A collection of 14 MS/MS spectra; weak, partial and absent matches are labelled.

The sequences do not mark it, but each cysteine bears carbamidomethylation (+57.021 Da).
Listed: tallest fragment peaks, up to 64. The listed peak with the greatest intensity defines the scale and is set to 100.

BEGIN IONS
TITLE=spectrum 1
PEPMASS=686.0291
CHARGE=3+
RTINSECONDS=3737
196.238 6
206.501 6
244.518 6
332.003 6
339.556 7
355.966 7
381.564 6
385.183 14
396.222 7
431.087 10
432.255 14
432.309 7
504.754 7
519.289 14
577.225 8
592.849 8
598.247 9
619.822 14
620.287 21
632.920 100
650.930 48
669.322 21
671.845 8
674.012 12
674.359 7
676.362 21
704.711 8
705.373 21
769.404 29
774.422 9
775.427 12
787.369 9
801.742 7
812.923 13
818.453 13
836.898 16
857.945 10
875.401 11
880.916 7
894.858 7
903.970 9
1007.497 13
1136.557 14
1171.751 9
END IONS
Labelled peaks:
- y4, 432.255
- y5, 519.289
- y6, 705.373
- y14(2+), 775.427
- y7, 818.453
Top hit: YLTEDIAYGLVLWSSLGR (high)

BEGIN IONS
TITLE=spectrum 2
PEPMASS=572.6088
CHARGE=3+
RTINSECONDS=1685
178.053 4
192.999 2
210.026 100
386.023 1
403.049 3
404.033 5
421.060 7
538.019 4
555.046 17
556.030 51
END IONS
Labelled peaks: no assignments
Top hit: VSEMNYGYGPGVVTSR (low)

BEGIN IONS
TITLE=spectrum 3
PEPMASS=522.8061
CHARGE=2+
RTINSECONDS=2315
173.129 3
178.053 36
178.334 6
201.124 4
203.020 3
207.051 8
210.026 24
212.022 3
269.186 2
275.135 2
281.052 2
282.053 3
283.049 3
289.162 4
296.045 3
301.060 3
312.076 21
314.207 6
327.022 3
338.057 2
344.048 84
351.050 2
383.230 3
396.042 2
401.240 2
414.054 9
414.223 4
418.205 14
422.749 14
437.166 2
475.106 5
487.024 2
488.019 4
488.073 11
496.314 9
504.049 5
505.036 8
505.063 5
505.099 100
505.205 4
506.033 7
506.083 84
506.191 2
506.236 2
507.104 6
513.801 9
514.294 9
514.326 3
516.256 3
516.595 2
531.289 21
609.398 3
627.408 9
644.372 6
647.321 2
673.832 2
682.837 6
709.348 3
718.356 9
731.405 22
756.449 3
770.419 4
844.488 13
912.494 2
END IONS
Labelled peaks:
- a2, 173.129
- b2, 201.124
- y2, 289.162
- b3, 314.207
- y7(2+), 422.749
- parent-H2O(2+), 513.801
- parent-NH3(2+), 514.294
- y6, 731.405
- b7, 756.449
- y7, 844.488
Top hit: SILDTILNR (high)

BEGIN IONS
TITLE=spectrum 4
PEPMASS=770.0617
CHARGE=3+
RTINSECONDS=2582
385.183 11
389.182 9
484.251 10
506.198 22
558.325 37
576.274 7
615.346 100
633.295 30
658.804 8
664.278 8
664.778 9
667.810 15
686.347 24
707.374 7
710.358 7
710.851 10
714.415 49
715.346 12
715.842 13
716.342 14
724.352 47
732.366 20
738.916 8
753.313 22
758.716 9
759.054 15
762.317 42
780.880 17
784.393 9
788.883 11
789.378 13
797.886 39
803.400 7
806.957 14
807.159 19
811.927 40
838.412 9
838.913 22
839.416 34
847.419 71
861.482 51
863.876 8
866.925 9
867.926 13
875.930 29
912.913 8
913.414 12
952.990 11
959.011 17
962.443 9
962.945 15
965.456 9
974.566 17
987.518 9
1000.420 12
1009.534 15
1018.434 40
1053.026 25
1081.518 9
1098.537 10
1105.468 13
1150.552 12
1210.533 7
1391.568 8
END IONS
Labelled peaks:
- y6, 558.325
- y7, 615.346
- b13-H2O(2+), 658.804
- b13(2+), 667.810
- y8, 714.415
- b14-H2O(2+), 715.346
- b14-NH3(2+), 715.842
- b14-NH3(2+)+i, 716.342
- b14(2+), 724.352
- b15-H2O(2+), 788.883
- b15-NH3(2+), 789.378
- b15(2+), 797.886
- b16-H2O(2+), 838.412
- b16-NH3(2+), 838.913
- b16-NH3(2+)+i, 839.416
- b16(2+), 847.419
- y9, 861.482
- b17-H2O(2+), 866.925
- b17(2+), 875.930
- y10, 974.566
- b21(2+), 1053.026
Top hit: AGFDDGNRPIGSFLFVGPTGVGK (high)

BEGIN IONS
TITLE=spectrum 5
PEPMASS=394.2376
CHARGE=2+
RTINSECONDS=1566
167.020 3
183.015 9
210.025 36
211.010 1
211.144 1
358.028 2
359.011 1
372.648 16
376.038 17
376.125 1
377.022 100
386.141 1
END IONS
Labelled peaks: no assignments
Top hit: DLVVSVR (low)

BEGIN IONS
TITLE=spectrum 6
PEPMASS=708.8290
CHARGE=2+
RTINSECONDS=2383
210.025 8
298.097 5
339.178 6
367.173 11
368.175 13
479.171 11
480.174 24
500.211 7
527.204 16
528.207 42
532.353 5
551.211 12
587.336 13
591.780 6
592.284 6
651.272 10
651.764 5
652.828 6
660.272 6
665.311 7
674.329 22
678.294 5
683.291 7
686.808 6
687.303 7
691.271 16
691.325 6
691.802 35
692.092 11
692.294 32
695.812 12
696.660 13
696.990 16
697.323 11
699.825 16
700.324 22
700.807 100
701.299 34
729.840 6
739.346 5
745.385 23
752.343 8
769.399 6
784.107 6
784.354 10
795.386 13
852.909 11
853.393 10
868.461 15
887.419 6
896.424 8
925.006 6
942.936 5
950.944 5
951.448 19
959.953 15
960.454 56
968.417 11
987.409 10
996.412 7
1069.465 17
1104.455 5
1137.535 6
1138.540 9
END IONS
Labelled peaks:
- y10(2+), 591.780
- y10(2+)+i, 592.284
- b6, 665.311
- parent-H2O(2+), 699.825
- parent-NH3(2+), 700.324
- b7, 752.343
- y7, 853.393
- y8, 968.417
- b9-H2O, 996.412
- y9, 1069.465
Top hit: FSITDTSMMLDR (high)

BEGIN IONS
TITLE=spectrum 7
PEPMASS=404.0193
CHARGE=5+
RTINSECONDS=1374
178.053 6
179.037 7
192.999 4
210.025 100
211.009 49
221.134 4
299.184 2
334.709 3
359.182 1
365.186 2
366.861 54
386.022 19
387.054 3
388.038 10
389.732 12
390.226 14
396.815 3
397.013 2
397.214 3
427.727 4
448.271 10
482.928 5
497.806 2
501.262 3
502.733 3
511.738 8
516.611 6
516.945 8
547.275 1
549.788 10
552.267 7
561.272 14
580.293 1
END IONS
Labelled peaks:
- y8(3+), 299.184
- y6(2+), 334.709
- y7-H2O(2+), 389.732
- y7-NH3(2+), 390.226
- y8(2+), 448.271
- y13(3+), 482.928
- y9(2+), 497.806
- b9-H2O(2+), 502.733
- b9(2+), 511.738
- y14(3+), 516.611
- y14(3+)+i, 516.945
- b10-H2O(2+), 552.267
- b10(2+), 561.272
Top hit: FHALTAHDEVVQLHGTLK (high)

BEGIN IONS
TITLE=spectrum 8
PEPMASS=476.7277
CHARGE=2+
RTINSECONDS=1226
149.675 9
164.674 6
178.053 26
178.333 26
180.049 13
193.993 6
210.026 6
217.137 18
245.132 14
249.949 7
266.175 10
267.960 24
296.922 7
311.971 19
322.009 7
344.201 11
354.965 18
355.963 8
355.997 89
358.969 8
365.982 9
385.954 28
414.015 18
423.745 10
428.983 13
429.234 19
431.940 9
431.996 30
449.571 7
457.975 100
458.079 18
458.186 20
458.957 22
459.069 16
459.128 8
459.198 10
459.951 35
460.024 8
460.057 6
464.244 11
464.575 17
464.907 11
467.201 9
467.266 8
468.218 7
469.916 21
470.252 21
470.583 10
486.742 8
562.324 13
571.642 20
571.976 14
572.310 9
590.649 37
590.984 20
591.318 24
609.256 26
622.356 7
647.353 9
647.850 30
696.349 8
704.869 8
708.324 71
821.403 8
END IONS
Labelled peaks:
- a2, 217.137
- b2, 245.132
- b3, 344.201
- parent-NH3(2+), 468.218
- y5, 609.256
- y6, 708.324
- y7, 821.403
Top hit: MLVMSEDK (high)

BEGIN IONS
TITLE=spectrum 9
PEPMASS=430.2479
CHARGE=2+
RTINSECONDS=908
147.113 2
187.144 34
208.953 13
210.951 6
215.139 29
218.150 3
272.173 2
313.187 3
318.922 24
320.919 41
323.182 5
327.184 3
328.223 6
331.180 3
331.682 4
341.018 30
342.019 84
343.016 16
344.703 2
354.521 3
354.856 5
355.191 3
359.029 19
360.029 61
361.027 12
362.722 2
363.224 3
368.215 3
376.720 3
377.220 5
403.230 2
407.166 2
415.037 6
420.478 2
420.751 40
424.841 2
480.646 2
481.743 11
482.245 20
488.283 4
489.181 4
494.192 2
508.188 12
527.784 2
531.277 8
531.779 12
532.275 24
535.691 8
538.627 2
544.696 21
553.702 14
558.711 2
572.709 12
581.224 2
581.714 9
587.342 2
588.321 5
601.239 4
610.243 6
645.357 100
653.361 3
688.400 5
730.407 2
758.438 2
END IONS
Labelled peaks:
- y1, 147.113
- a2, 187.144
- b2, 215.139
- y2, 218.150
- y6(2+), 323.182
- b3, 328.223
- y4, 403.230
- y5, 532.275
- y6, 645.357
- y7, 758.438
Top hit: TLIENAAK (very high)

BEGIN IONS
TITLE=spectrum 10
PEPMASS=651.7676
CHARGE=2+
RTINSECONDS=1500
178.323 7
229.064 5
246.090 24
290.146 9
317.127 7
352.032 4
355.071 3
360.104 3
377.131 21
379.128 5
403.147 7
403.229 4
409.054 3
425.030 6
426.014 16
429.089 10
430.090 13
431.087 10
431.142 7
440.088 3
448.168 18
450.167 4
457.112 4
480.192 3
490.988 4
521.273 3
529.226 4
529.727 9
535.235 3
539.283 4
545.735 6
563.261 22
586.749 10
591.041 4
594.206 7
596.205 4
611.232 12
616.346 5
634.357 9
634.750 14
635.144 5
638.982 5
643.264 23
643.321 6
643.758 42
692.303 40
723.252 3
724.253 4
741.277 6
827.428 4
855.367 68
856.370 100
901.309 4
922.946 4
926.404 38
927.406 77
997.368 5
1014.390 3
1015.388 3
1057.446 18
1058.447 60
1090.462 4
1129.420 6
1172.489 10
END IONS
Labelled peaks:
- b2-NH3, 229.064
- b2, 246.090
- y2, 290.146
- int(NMA), 317.127
- b3-NH3, 360.104
- b3, 377.131
- y3, 403.229
- b4-NH3, 431.142
- b4, 448.168
- int(NMAY), 480.192
- y8(2+), 529.226
- y4, 563.261
- b5-NH3, 594.206
- b5, 611.232
- y5, 692.303
- b6-NH3, 723.252
- y6, 855.367
- y7, 926.404
- y8, 1057.446
Top hit: MNMAYECIDR (very high)

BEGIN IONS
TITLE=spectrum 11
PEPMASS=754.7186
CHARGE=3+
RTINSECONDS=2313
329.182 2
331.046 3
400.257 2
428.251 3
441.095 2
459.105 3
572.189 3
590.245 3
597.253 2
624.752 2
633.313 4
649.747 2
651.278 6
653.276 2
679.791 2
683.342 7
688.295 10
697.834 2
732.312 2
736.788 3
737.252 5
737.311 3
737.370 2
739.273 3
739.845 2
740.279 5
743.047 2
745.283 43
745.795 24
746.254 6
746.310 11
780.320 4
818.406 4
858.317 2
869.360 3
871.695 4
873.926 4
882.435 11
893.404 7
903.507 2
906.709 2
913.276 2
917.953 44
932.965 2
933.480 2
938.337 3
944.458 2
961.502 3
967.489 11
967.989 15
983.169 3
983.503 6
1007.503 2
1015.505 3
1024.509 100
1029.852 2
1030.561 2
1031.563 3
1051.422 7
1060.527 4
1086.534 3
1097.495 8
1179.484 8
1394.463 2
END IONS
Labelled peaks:
- b3, 329.182
- a4, 400.257
- b4, 428.251
- y10(2+), 633.313
- y17(3+), 683.342
- y11(2+), 697.834
- y13(2+), 818.406
- y14-NH3(2+), 873.926
- y14(2+), 882.435
- y15(2+), 917.953
- y16(2+), 967.489
- b17-H2O(2+), 967.989
- y17-H2O(2+), 1015.505
- y17(2+), 1024.509
Top hit: TINVAQQLEDEHSVLQFYK (high)

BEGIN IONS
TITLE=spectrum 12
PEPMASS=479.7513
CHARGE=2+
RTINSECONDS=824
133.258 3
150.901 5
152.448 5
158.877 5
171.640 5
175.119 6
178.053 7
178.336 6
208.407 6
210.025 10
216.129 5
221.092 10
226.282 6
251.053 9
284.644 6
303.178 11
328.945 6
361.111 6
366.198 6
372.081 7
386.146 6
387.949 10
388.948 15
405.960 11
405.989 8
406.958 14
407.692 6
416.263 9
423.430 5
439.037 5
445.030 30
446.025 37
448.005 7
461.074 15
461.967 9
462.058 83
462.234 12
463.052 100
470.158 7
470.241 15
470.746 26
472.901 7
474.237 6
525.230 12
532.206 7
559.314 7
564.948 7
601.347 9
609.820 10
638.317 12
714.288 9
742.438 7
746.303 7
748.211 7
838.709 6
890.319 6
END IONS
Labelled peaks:
- y1, 175.119
- y2, 303.178
- y3, 416.263
- parent-H2O(2+), 470.746
- b5-H2O, 525.230
- y5, 601.347
- b6-H2O, 638.317
Top hit: EVENAIQR (high)

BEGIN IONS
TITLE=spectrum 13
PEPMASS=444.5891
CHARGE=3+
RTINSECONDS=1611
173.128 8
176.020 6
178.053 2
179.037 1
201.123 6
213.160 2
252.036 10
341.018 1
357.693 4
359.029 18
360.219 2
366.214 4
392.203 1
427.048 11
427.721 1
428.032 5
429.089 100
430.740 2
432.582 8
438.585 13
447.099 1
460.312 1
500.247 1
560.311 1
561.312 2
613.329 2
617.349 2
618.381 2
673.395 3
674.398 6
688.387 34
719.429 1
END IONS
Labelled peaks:
- b6(2+), 357.693
- y7(2+), 360.219
- b7-H2O(2+), 392.203
- b8-H2O(2+), 427.721
- parent-H2O(3+), 438.585
- y4, 460.312
- b4, 500.247
- b5, 613.329
- y6, 618.381
- y7, 719.429
Top hit: RVDELTSALISK (high)

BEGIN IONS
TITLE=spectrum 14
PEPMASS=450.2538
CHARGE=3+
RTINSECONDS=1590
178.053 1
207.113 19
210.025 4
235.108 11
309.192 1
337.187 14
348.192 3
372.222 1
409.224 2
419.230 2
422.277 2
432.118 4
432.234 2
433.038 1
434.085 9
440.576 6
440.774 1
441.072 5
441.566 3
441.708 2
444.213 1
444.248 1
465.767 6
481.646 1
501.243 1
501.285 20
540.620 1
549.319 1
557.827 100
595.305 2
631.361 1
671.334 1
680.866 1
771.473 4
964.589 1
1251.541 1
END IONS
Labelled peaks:
- a2, 207.113
- b2, 235.108
- b3, 348.192
- y10(3+), 372.222
- y7(2+), 409.224
- b4, 419.230
- parent-H2O(3+), 444.248
- y8(2+), 465.767
- y9(2+), 501.285
- y10-NH3(2+), 549.319
- y10(2+), 557.827
- y11(2+), 631.361
Top hit: SFLALDKENAIK (high)

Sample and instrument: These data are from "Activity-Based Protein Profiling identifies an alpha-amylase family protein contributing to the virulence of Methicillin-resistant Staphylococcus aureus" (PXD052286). The sample under study is from Staphylococcus aureus. Proteins were proteolysed with trypsin. Which instrument and fragmentation? LTQ Orbitrap and CID.